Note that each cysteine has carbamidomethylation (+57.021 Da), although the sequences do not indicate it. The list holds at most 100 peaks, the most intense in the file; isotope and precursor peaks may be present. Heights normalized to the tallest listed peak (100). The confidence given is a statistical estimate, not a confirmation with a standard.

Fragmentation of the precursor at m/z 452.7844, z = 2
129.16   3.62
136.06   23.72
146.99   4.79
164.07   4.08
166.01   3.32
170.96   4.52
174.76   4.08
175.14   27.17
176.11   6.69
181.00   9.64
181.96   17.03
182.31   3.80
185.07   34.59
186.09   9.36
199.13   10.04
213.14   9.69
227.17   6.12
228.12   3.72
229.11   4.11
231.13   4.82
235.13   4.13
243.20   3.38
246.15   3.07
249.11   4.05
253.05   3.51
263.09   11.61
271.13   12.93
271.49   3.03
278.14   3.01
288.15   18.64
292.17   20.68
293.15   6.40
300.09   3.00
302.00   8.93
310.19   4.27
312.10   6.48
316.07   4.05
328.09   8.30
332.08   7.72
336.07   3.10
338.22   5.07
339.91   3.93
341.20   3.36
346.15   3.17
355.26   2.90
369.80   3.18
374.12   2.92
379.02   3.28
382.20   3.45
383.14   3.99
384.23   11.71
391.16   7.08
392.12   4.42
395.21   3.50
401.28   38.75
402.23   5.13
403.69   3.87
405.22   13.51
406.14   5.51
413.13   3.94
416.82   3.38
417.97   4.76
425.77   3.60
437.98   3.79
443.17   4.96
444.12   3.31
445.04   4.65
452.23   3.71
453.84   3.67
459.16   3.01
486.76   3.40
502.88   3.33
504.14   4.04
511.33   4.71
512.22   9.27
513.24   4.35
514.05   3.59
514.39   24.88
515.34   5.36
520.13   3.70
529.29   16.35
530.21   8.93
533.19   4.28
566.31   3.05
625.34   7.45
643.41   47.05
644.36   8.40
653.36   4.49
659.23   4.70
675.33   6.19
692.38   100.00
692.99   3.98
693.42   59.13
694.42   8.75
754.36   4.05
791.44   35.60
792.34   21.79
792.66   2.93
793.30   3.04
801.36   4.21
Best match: IVYQLLR [0.99]
Modifications: none
Precursor error: +0.1 ppm
Matched intensity: 39%
Backbone bonds with an ion: 6 of 6
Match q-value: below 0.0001
From protein: Uncharacterized protein (Tery_3701, Q10YB4)
Residues: 365-371
Fragment matches: 175.14 y1; 288.15 y2; 401.28 y3; 529.29 y4; 692.38 y5; 791.44 y6; 213.14 b2; 271.13 y2-NH3; 384.23 y3-NH3; 675.33 y5-NH3; 185.07 a2; 136.06 Imm-Y; 402.23 y3 isotope; 792.34 y6 isotope

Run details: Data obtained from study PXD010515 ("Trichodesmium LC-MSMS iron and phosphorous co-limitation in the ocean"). Material from Trichodesmium erythraeum IMS101 was analysed. Enzyme: trypsin. Instrument: Orbitrap Fusion. The fragment scans are low resolution (about ±0.5 m/z).